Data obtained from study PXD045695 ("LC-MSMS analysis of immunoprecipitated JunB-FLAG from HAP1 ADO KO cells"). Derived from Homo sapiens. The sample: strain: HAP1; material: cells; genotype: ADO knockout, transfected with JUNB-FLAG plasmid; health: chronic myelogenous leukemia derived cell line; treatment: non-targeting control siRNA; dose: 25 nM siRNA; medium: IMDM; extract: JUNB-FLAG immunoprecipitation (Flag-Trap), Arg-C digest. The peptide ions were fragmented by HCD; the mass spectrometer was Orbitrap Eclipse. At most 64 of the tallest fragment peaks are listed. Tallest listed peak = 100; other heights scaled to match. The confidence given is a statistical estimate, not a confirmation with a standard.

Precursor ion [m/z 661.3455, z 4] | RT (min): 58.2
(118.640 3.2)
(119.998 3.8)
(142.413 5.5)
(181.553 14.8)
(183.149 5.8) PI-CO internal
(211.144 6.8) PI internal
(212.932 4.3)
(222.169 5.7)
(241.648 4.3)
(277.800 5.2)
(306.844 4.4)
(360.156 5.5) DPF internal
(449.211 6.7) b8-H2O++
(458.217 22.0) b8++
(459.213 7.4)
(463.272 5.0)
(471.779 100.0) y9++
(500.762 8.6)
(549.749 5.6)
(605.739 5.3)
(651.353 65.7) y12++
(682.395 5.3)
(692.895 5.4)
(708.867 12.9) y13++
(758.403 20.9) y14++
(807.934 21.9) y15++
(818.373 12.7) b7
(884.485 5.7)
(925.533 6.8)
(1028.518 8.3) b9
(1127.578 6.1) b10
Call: C[Carbamidomethyl]EIKGTEPIVVDPFDPRGSGSLLR 90%
Calculated monoisotopic mass: 2641.3534 Da
Mass error: -0.2 ppm
Share of listed intensity explained: 74%
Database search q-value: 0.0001
Protein's organism: Homo sapiens
Measured neutral mass: 2641.353 Da
Order not fixed by the main ion series: C1-E7, P13-D15, P16-R24